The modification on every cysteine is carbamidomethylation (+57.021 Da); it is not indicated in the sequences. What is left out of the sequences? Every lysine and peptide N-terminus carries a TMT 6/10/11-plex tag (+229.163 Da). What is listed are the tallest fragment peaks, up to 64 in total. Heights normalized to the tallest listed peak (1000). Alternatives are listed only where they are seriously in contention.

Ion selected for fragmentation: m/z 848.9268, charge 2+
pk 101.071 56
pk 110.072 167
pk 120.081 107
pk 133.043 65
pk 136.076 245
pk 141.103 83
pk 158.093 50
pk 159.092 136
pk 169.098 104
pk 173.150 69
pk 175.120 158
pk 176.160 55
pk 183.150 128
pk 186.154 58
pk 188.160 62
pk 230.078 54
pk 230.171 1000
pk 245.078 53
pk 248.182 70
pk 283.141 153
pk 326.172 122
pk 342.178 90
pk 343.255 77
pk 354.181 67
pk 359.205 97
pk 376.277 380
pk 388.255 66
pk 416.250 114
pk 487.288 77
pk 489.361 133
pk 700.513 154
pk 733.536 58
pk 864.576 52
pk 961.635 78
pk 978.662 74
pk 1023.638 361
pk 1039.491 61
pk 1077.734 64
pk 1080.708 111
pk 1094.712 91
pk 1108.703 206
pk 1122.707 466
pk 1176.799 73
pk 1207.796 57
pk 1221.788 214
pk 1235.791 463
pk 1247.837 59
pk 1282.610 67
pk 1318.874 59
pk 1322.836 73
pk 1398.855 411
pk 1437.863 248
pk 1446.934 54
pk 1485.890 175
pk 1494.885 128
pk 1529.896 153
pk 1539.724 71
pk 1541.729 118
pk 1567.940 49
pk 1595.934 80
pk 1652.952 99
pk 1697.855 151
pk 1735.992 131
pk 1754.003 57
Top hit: WAFSCGTWLPSR - very likely
Mods: only the fixed ones | Elemental formula: C76[13C]4H114N19[15N]O19S | Monoisotopic mass: 1695.8394 Da | Error: -0.2 ppm | Bonds covered: 5 of 11 | Protein match: L-aminoadipate-semialdehyde dehydrogenase-phosphopantetheinyl transferase (AASDHPPT, Q9NRN7) | Residues: 19-30 | Precursor neutral mass: 1695.839 Da
Ion assignments: 120.08 is immonium F | 133.04 is immonium C(cam) | 158.09 is y1-NH3 | 159.09 is immonium W | 175.12 is y1 | 230.17 is tag ion | 342.18 is y3-NH3 | 359.21 is y3 | 388.26 is a1 | 416.25 is b1 | 487.29 is b2 | 1039.49 is b7

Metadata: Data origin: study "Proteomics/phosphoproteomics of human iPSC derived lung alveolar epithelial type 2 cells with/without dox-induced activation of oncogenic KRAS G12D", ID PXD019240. The sample was sourced from Homo sapiens. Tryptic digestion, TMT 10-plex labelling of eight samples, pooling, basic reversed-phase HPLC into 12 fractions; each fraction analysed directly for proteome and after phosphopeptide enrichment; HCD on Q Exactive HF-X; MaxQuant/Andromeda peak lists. Sample details: strain: iPSC line with NKX2-1 GFP and SFTPC tdTomato reporters; material: iPSC-derived alveolar epithelial type 2 cells; genotype: doxycycline-inducible KRAS G12D in AAVS1; extract: whole proteome; tmt mix: doxycycline vs vehicle. Digestion: trypsin. Data were collected on Q Exactive HF-X. The software merged each recognised isotope cluster into one peak at charge 1.